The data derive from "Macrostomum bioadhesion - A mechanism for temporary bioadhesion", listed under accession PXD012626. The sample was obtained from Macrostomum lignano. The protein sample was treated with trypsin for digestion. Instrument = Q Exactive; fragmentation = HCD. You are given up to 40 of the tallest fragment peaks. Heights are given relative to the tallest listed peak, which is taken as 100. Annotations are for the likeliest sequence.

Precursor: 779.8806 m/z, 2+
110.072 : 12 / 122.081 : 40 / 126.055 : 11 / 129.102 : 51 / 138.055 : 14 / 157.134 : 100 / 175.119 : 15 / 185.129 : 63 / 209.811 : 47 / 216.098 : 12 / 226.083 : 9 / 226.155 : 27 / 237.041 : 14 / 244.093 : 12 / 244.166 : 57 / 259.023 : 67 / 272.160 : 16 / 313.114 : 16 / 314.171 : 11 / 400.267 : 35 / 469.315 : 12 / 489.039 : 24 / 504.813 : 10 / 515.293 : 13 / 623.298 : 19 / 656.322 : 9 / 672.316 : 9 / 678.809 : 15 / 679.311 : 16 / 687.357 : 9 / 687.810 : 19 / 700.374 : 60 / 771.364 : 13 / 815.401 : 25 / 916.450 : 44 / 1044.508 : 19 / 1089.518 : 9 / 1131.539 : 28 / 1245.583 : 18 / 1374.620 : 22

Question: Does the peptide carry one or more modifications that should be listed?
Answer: The answer is no.

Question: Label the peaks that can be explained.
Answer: 129.102 y1-H2O, 157.134 a2, 185.129 b2, 216.098 internal SQ, 226.083 internal EN-H2O, 226.155 y2-H2O, 244.093 internal EN, 244.166 y2, 314.171 b3, 400.267 y3, 515.293 y4, 623.298 y11++, 678.809 y12-H2O++, 679.311 y12-H2O++ iso1, 687.810 y12++, 700.374 y6, 771.364 prec-NH3++, 815.401 y7, 916.450 y8, 1044.508 y9, 1131.539 y10, 1245.583 y11, 1374.620 y12

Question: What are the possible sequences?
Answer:
1. AIENSQTDGQDRPK: very high, 99%

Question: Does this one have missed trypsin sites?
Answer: No.